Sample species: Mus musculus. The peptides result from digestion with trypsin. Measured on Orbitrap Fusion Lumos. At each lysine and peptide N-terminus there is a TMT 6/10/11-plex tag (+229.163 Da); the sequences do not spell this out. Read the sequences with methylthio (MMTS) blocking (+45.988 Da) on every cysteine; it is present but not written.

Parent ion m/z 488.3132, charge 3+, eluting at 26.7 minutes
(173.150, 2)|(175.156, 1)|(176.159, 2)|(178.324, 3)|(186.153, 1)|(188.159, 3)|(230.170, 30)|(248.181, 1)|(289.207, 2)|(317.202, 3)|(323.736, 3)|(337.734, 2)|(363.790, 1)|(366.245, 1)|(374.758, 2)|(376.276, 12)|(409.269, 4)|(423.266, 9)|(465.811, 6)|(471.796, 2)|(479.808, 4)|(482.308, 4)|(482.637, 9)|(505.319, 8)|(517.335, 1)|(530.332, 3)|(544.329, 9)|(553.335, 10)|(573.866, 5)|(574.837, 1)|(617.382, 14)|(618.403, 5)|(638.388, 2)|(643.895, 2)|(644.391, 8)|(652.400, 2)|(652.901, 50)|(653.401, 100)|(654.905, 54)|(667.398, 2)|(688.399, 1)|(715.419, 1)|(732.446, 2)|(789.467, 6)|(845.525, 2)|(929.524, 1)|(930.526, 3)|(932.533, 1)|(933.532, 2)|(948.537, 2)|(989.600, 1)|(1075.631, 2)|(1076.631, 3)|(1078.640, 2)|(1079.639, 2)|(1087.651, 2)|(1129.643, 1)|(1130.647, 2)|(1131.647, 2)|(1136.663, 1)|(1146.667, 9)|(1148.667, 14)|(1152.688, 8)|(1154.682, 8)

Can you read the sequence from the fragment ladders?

The precursor sits at m/z 488.3132 with charge 3+, so the neutral mass is 1461.918 Da.

y ladder from the C-terminus, baseline water + proton = 19.018:
y1 376.276: +357.258 = K(+229.16)
y2 505.319: +129.043 = E
y3 618.403: +113.084 = L/I
y4 732.446: +114.043 = N
y5 789.467: +57.021 = G
Subtract the last y ion from the whole peptide (MH+): 673.46 = a gap that could be K(+229.16) + S, after taking off the terminal +229.16

The b series goes from the N-terminus, and its starting value is a proton (1.007):
b1 317.202: +316.195 = S with the terminal +229.16
b ion 845.525: +528.323 = an unassigned stretch
b ion 1087.651: +242.126 = a gap that could be E + L/I
The last b ion falls 357.26 short of MH+ minus water, which corresponds to K(+229.16)

From b 317.202, y 789.467 and the neutral mass: 357.26 = K(+229.16)

Result: SKGNLEK, 1461.912 Da (calculated). Telling L from I takes more than these masses.

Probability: 0.99
Assigned peaks:
m/z 230.170: whole tag
m/z 376.276: y1
m/z 423.266: b4++
m/z 544.329: b6++
m/z 482.637: precursor-NH3+++
m/z 505.319: y2
m/z 789.467: y5
m/z 618.403: y3
m/z 573.866: y6++
m/z 482.308: precursor-H2O+++
m/z 479.808: b5++
m/z 317.202: b1
m/z 337.734: b2++
m/z 732.446: y4
m/z 845.525: b4
m/z 289.207: a1
m/z 1087.651: b6
m/z 366.245: b3++
m/z 715.419: y4-NH3